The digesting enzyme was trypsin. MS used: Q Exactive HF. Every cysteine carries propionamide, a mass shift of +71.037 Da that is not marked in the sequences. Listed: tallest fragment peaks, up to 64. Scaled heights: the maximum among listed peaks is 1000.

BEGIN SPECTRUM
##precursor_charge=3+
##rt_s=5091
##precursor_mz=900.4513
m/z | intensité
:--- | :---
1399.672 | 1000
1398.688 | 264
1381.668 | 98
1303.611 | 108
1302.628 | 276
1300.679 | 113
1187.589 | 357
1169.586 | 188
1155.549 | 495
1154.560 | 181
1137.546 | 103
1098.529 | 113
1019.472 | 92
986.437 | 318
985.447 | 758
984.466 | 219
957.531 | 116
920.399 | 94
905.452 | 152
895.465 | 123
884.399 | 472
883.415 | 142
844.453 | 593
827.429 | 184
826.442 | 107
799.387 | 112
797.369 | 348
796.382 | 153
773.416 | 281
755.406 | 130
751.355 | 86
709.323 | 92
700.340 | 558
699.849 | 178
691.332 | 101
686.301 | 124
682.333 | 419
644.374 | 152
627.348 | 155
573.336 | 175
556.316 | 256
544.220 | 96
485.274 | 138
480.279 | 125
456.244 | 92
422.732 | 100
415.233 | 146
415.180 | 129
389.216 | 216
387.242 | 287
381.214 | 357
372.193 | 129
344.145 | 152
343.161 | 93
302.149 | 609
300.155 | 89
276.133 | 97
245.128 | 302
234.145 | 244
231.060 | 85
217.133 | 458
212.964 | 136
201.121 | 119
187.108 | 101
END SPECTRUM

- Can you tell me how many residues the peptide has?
  Length: 25 residues.

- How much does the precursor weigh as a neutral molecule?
  A neutral mass of 2698.332 Da follows from (m/z − 1.00728) × 3.

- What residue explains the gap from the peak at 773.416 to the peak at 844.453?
  A difference of 71.037 is observed; it matches alanine (A), residue mass 71.037.

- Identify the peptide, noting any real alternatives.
  QFLLAAEAIDDIPFGITSN(+0.98)SDVFSK
Probability correct: 95%
Not ruled out: n/a

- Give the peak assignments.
  217.13  PF-CO internal
231.06  DD internal
234.15  y2
245.13  PF internal
276.13  b2
300.16  AID internal
302.15  PFG internal
343.16  AAEA internal
344.15  IDD internal
372.19  b3-NH3
381.21  y3
389.22  b3
415.18  AIDD internal
415.23  IPFG internal
480.28  y4
485.27  b4-NH3
556.32  b5-NH3
573.34  b5
627.35  b6-NH3
644.37  b6
682.33  y6
691.33  y13-H2O++
700.34  y13++
755.41  b7-H2O
773.42  b7
797.37  y7
826.44  b8-H2O
827.43  b8-NH3
844.45  b8
884.40  y8
957.53  b9
985.45  y9
1019.47  y19-H2O++
1098.53  y10
1137.55  y11-H2O
1155.55  y11
1169.59  b11-H2O
1187.59  b11
1300.68  b12
1302.63  y12
1381.67  y13-H2O
1399.67  y13

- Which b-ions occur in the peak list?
  b2, b3, b5, b6, b7, b8, b9, b11 and b12.

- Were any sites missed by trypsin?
  None.

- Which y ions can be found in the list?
  y2, y3, y4, y6, y7, y8, y9, y10, y11, y12 and y13.

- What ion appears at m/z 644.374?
  The ion at m/z 644.374 is b6, corresponding to the first 6 residues (QFLLAA), charge 1+.